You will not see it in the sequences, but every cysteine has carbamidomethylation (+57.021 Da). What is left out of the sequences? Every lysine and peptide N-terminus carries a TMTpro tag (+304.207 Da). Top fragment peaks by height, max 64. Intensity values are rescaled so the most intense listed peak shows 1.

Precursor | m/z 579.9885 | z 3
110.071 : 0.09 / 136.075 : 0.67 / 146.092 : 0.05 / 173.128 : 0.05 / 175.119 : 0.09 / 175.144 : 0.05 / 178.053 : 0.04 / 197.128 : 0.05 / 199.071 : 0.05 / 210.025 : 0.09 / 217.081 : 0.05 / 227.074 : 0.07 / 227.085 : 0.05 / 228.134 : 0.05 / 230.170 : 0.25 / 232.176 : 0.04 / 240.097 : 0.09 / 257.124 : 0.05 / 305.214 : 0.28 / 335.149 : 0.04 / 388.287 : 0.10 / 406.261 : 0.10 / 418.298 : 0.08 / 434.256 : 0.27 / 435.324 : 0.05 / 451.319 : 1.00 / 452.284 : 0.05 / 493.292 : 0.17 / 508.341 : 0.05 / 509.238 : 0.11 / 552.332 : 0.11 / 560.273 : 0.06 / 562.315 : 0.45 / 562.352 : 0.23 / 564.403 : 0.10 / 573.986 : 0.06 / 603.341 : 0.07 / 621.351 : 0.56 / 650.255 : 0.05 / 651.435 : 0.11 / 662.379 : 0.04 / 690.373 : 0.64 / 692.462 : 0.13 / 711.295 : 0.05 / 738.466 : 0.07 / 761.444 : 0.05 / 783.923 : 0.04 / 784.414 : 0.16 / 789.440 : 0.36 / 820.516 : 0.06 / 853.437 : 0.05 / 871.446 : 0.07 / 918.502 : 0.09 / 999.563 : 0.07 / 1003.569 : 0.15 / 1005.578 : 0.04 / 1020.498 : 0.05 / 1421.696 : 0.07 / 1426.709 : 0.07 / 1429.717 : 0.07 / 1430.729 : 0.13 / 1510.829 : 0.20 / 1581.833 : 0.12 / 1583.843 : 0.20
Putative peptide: TSQYSESSIK
Posterior probability: 0.99
Other contenders: none
Modifications: only the fixed ones
Precursor mass error: -0.3 ppm
Share of listed intensity explained: 42%
Measured neutral mass: 1736.944 Da
Residues the ladder does not order: none
Explained peaks: y1 at 451.319, y2 at 564.403, y3 at 651.435, y4 at 738.466, y5++ at 434.256, b1 at 406.261, b2 at 493.292, b3 at 621.351, b4 at 784.414, b5 at 871.446, b3-H2O at 603.341, b5-H2O at 853.437, prec-H2O+++ at 573.986, immonium Y at 136.075, cleaved tag at 305.214

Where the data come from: Digestion: trypsin. Recorded on Orbitrap Exploris 480. These are deconvoluted peaks, so an ion of higher charge, the precursor included, can appear at its 1+ m/z.